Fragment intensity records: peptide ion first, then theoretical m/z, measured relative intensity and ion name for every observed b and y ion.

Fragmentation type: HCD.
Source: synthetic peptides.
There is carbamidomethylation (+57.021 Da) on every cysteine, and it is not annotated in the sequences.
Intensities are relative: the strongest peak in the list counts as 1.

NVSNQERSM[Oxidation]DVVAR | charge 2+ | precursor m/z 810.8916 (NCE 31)
(175.1190,0.362) [y1]; (214.1186,0.149) [b2]; (246.1561,0.080) [y2]; (301.1506,0.023) [b3]; (345.2245,0.075) [y3]; (444.2929,1.000) [y4]; (475.2478,0.109) [y8++]; (559.3198,0.062) [y5];
(589.2488,0.030) [b10++]; (638.7830,0.027) [b11++]; (793.3873,0.070) [y7]; (828.3959,0.081) [b7]; (1177.4902,0.320) [b10]; (1276.5586,0.025) [b11]; (1446.6642,0.071) [b13]

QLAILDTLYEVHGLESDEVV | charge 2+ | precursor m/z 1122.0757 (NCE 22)
(242.1499,0.116) [b2]; (313.1870,0.137) [b3]; (426.2711,0.177) [b4]; (539.3552,0.156) [b5]; (548.2562,0.110) [y5]; (654.3821,0.090) [b6]; (677.2988,0.040) [y6]; (755.4298,0.090) [b7];
(848.4512,0.038) [b15++]; (868.5139,0.095) [b8]; (949.4807,0.120) [b17++]; (984.4633,0.138) [y9]; (1014.0020,0.723) [b18++]; (1031.5771,0.125) [b9]; (1063.5363,1.000) [b19++]; (1083.5317,0.081) [y10];
(1160.6198,0.035) [b10]; (1212.5742,0.145) [y11]; (1375.6376,0.158) [y12]; (1695.8953,0.040) [b15]; (1704.7963,0.037) [y15]

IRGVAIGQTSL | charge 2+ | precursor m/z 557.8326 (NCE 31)
(132.1019,0.203) [y1]; (219.1339,0.532) [y2]; (270.1924,0.040) [b2]; (305.7054,0.027) [b6++]; (320.1816,0.172) [y3]; (327.2139,0.017) [b3]; (334.2161,0.044) [b7++]; (398.2454,0.071) [b8++];
(426.2823,0.130) [b4]; (448.7693,0.135) [b9++]; (492.2853,0.030) [b10++]; (497.3195,0.418) [b5]; (610.4035,0.975) [b6]; (618.3457,0.025) [y6]; (667.4250,0.516) [b7]; (795.4835,1.000) [b8];
(896.5312,0.403) [b9]; (983.5632,0.131) [b10]

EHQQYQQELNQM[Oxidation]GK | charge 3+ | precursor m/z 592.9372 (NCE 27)
(147.1128,0.020) [y1]; (204.1343,0.116) [y2]; (267.1088,0.120) [b2]; (343.6483,0.206) [b5++]; (351.1697,0.182) [y3]; (353.6812,0.089) [y6++]; (395.1674,0.131) [b3]; (407.6776,0.292) [b6++];
(471.7068,0.249) [b7++]; (479.2282,0.163) [y4]; (482.2318,0.058) [y8++]; (523.2260,0.535) [b4]; (536.2281,0.214) [b8++]; (592.7702,0.094) [b9++]; (593.2712,1.000) [y5]; (627.7928,0.019) [y10++];
(686.2892,0.550) [b5]; (706.3552,0.863) [y6]; (713.8209,0.020) [b11++]; (814.3478,0.378) [b6]; (835.3978,0.585) [y7]; (942.4064,0.122) [b7]; (963.4564,0.393) [y8]; (1071.4490,0.217) [b8];
(1091.5150,0.017) [y9]; (1184.5331,0.022) [b9]

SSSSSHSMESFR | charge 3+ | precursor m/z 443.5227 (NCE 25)
(175.0713,0.184) [b2]; (175.1190,0.064) [y1]; (409.2194,0.036) [y3]; (447.2003,0.088) [y7++]; (490.7164,0.074) [y8++]; (534.2324,0.158) [y9++]; (538.2620,0.046) [y4]; (577.7484,1.000) [y10++];
(621.2644,0.283) [y11++]; (669.3025,0.043) [y5]; (756.3345,0.099) [y6]; (893.3934,0.017) [y7]

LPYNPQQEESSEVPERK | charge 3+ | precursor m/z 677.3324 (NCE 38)
(147.1128,0.013) [y1]; (211.1441,0.107) [b2]; (265.1583,0.124) [y4++]; (303.2139,0.115) [y2]; (314.6925,0.019) [y5++]; (374.2074,0.038) [b3]; (422.7298,0.006) [y7++]; (432.2565,0.048) [y3];
(488.2504,0.283) [b4]; (529.3093,1.000) [y4]; (585.3031,0.026) [b5]; (628.3777,0.297) [y5]; (713.3617,0.177) [b6]; (757.4203,0.146) [y6]; (771.8734,0.044) [y13++]; (841.4203,0.101) [b7];
(844.4523,0.187) [y7]; (931.4843,0.265) [y8]; (970.4629,0.052) [b8]; (1060.5270,0.122) [y9]; (1099.5055,0.021) [b9]; (1186.5375,0.007) [b10]; (1189.5696,0.078) [y10]; (1317.6281,0.060) [y11];
(1445.6866,0.007) [y12]; (1542.7395,0.016) [y13]

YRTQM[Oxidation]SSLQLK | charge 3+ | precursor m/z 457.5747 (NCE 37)
(147.1128,0.443) [y1]; (211.1133,0.029) [b3++]; (251.1734,0.012) [y4++]; (260.1969,0.583) [y2]; (275.1426,0.122) [b4++]; (320.1717,0.316) [b2]; (348.6603,0.056) [b5++]; (388.2554,0.229) [y3];
(421.2194,0.270) [b3]; (501.3395,0.404) [y4]; (549.2780,1.000) [b4]; (588.3715,0.335) [y5]; (604.3268,0.107) [y10++]; (675.4036,0.326) [y6]; (696.3134,0.072) [b5]; (783.3454,0.014) [b6];
(822.4390,0.028) [y7]; (870.3774,0.027) [b7]